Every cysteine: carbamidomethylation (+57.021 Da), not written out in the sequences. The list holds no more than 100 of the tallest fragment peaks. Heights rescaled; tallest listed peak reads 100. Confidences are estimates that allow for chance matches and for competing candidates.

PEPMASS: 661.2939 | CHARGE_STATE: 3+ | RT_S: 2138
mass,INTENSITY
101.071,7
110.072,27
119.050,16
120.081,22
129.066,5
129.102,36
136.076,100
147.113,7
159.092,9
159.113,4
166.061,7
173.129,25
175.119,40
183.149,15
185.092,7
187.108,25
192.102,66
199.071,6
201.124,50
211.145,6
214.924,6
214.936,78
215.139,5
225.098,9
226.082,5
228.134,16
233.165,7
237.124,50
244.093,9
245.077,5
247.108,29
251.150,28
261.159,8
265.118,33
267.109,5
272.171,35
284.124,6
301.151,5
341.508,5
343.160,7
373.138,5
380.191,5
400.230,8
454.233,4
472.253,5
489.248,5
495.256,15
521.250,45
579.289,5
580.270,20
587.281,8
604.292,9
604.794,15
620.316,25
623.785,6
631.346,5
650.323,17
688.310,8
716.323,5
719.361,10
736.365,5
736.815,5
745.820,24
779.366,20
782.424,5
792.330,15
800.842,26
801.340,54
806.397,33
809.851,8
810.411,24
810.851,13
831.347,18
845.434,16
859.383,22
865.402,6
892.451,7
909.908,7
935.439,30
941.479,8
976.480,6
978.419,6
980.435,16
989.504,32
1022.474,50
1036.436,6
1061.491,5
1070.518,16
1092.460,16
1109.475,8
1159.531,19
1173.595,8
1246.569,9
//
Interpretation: YTVQDESHSEWVSCVR 0.99
Elemental formula: C84H124N24O30S; Mass error: -1.9 ppm; Share of listed intensity explained: 53%; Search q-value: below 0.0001; Protein match: Small ribosomal subunit protein RACK1 (RACK1, P63244); Species: Homo sapiens; Stretches of unproven order: S13-V15
Interpreted peaks: imm Q = 101.071 | imm H = 110.072 | imm Y = 136.076 | imm W = 159.092 | int. VS-CO = 159.113 | int. TV-CO = 173.129 | y1 = 175.119 | int. VS = 187.108 | int. TV = 201.124 | int. SH = 225.098 | int. VQ = 228.134 | a2 = 237.124 | int. QD = 244.093 | int. DE = 245.077 | b2-H2O = 247.108 | b2 = 265.118 | int. VQD = 343.160 | int. QDE = 373.138 | y4 = 521.250 | y9++ = 580.270 | y5 = 620.316 | y10++ = 623.785 | y11++ = 688.310 | y12-H2O++ = 736.815 | y12++ = 745.820 | y13-H2O++ = 800.842 | y13-NH3++ = 801.340 | y6 = 806.397 | y13++ = 809.851 | y14++ = 859.383 | y15++ = 909.908 | y7 = 935.439 | y8 = 1022.474 | y9 = 1159.531 | y10 = 1246.569

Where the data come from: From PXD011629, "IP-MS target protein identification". For digestion, trypsin was used. Spectra were acquired by HCD fragmentation.